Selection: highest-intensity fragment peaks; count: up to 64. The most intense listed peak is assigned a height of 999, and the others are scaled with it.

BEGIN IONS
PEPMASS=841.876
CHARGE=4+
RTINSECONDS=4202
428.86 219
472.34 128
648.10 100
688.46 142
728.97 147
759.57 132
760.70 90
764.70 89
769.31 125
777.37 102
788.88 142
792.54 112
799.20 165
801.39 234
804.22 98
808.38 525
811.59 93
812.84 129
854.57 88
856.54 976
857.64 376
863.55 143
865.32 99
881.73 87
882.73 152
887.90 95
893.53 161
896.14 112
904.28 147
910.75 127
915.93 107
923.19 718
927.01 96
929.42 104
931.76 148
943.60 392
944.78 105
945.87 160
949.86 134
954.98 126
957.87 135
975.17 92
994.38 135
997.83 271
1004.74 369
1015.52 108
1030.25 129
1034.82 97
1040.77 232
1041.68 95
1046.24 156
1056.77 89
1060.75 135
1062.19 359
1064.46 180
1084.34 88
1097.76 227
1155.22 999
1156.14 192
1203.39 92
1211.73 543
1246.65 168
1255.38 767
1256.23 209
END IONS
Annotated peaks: y_6+ (688.46), y_7+ (759.57), y_8+ (856.54), y_8++ (428.86), y_9+ (943.60), y_9++ (472.34), y_16++ (882.73), b_11++ (648.10), b_13++ (801.39), b_15++ (923.19), b_16++ (1004.74), b_17++ (1062.19), b_18++ (1097.76), b_19++ (1155.22), b_20++ (1211.73), b_20+++ (808.38), b_21++ (1255.38), y_8+ isotope (857.64), y_9+ isotope (944.78)
First choice: HGESAWNLENRFC(+57.02)GWYDADLSPAGQQEAR
Confidence: confident, 99%
Close rivals: none found
Modifications: carbamidomethylation on C13
Share of listed intensity explained: 56%
Bonds covered: 11 of 28
Organism: Gallus gallus
Measured neutral mass: 3363.475 Da

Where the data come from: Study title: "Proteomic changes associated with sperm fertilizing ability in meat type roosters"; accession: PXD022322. The origin of the sample is Gallus gallus. Conditions of this sample: material: spermatozoa. Proteins were proteolysed with trypsin. Tandem mass spectra were obtained on LTQ Orbitrap Velos. Fragment masses are of low resolution, good to about 0.5 m/z.